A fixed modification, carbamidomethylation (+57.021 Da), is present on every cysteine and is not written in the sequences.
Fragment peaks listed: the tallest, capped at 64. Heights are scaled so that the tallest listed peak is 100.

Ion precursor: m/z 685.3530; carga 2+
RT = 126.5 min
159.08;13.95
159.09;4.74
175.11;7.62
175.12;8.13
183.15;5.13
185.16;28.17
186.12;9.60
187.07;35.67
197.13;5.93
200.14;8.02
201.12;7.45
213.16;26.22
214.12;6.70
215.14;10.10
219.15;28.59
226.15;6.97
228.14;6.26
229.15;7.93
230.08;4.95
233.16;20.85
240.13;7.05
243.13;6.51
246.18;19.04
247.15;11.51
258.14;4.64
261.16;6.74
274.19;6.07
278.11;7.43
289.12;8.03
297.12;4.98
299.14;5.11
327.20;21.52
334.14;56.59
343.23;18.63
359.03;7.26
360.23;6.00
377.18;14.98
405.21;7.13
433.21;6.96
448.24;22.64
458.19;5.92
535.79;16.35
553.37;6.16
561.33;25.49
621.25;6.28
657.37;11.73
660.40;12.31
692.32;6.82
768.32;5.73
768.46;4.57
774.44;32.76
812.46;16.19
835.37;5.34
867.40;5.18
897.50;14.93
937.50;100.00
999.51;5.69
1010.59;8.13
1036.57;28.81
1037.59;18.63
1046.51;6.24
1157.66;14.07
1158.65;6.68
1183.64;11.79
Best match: GEFVYNVLSDVK
Match confidence: high, 99%
Alternative assignments: -
PTMs: none | Theoretical neutral mass: 1368.6925 Da | Explained intensity: 62% | Protein match: Uncharacterized protein aq_271 (aq_271, O66628) | Location: 380-391 | Measured neutral mass: 1368.691 Da | Order not shown by the fragments: G1-E2, S9-D10, V11-K12
Peak assignments:
m/z 159.08: a2+
m/z 185.16: internal-VL-CO
m/z 186.12: internal-NV-CO
m/z 187.07: b2+
m/z 201.12: internal-LS
m/z 213.16: internal-VL
m/z 214.12: internal-NV
m/z 219.15: internal-FV-CO
m/z 229.15: y2-NH3+
m/z 246.18: y2+
m/z 247.15: internal-FV
m/z 278.11: internal-YN
m/z 327.20: internal-NVL
m/z 334.14: b3+
m/z 377.18: internal-VYN
m/z 405.21: a4+
m/z 433.21: b4+
m/z 448.24: y4+
m/z 561.33: y5+
m/z 660.40: y6+
m/z 774.44: y7+
m/z 937.50: y8+
m/z 1036.57: y9+
m/z 1183.64: y10+

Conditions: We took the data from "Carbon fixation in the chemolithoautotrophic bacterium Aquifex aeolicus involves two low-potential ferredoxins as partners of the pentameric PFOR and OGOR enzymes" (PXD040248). The sample originates from Aquifex aeolicus. Conditions of this sample: strain: VF5; material: cells; medium: SME mineral medium with thiosulfate under H2/CO2; time: late exponential phase; extract: total protein extract (5% SDS), S-Trap digestion. Digestion was done with trypsin. Acquired on Q Exactive with HCD.